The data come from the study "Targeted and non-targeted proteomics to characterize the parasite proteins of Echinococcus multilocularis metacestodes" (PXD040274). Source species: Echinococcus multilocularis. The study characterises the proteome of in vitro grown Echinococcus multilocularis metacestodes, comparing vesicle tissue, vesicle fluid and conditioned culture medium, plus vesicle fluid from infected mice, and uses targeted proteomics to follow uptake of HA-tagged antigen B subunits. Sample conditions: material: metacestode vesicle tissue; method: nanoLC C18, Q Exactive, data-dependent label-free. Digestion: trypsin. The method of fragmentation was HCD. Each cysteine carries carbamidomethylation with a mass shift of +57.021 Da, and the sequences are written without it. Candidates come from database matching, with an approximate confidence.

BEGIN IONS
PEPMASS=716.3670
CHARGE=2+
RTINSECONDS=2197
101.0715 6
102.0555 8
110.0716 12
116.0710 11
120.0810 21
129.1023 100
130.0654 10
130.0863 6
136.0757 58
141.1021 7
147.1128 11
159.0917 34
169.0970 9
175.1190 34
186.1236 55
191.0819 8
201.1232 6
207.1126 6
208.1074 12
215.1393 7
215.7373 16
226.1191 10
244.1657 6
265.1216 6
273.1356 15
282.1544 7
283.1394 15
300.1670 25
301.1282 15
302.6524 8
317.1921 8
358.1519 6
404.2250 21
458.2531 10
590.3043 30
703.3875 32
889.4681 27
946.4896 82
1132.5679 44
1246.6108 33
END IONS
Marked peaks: 175.12 is y1 +R, 317.19 is y3 +AA, 404.23 is y4 +S, 590.30 is y5 +W, 703.39 is y6 +L, 889.47 is y7 +W, 946.49 is y8 +G, 1132.57 is y9 +W, 1246.61 is y10 +N, 186.12 is b2 +GK, 300.17 is b3 +N, 169.10 is b2-NH3, 282.15 is b3-H2O, 283.14 is b3-NH3, 273.14 is internal NW-CO, 301.13 is internal NW, 358.15 is internal NWG, 159.09 is imm(W)
Putative IDs:
1) GKNWGWLWSAAR [99%]
Elemental formula: C68H94N20O15
Bonds covered: 9 of 11
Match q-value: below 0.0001
Source protein: protein disulfide-isomerase (EmuJ_001002700, A0A068YG56)
Taxon: Echinococcus multilocularis
Observed mass: 1430.719 Da